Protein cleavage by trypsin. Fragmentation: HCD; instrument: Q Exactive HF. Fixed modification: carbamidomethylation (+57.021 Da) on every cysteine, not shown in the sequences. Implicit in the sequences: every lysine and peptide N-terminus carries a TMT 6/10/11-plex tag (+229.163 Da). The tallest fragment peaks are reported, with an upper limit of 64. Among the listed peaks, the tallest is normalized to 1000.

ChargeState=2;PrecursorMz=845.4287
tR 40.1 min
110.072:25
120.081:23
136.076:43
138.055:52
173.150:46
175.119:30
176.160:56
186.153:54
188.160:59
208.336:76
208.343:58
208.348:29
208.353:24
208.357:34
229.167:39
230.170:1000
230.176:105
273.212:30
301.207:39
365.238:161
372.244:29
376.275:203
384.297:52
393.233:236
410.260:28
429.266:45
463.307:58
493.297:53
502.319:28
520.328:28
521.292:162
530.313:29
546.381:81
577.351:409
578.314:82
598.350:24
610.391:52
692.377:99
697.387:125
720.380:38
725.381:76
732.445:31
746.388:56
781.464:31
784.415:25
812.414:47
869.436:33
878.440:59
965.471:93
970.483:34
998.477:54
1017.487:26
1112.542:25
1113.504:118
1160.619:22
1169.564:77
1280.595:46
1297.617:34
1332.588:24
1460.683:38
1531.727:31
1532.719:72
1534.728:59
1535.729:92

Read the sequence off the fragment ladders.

The neutral mass of the precursor (m/z 845.4287, 2+) is 1688.843 Da.

y ions read from the C-terminal end; the starting point is water plus a proton (19.018):
y1 376.275: +357.257 = K(+229.16)
y2 463.307: +87.032 = S
y3 520.328: +57.021 = G
y4 577.351: +57.023 = G
y5 692.377: +115.026 = D
y(n) 878.440: +186.063 = a mass that would fit W, or A + D, or E + G
y(n) 965.471: +87.031 = S
y(n) 1112.542: +147.071 = F
y(n) 1169.564: +57.022 = G
y(n) 1297.617: +128.053 = Q
Last y -> MH+ (whole peptide): 392.23 = Y with the terminal +229.16

b ions read from the N-terminal end; the starting point is a proton (1.007):
b1 393.233: +392.226 = Y with the terminal +229.16
b2 521.292: +128.059 = Q
b3 578.314: +57.022 = G
b4 725.381: +147.067 = F
b5 812.414: +87.033 = S
b6 869.436: +57.022 = G
b7 998.477: +129.041 = E
b8 1113.504: +115.027 = D

The peptide in the match is YQGFSGEDGGSK, at 1688.841 Da by calculation.

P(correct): 0.99
Peak assignments: {"whole tag": 230.17, "y4": 577.35, "b1": 393.23, "y1": 376.28, "b2": 521.29, "a1": 365.24, "a4": 697.39, "b8": 1113.50, "y5": 692.38, "y8": 965.47, "b3": 578.31, "y10": 1169.56, "b4": 725.38, "y7": 878.44, "y2": 463.31, "b7": 998.48, "a2": 493.30, "b5": 812.41, "y11-NH3": 1280.60, "imm(Y)": 136.08, "a7": 970.48, "y11": 1297.62, "b6": 869.44, "y3-H2O": 502.32, "y3": 520.33, "y9": 1112.54, "a5": 784.42, "imm(F)": 120.08}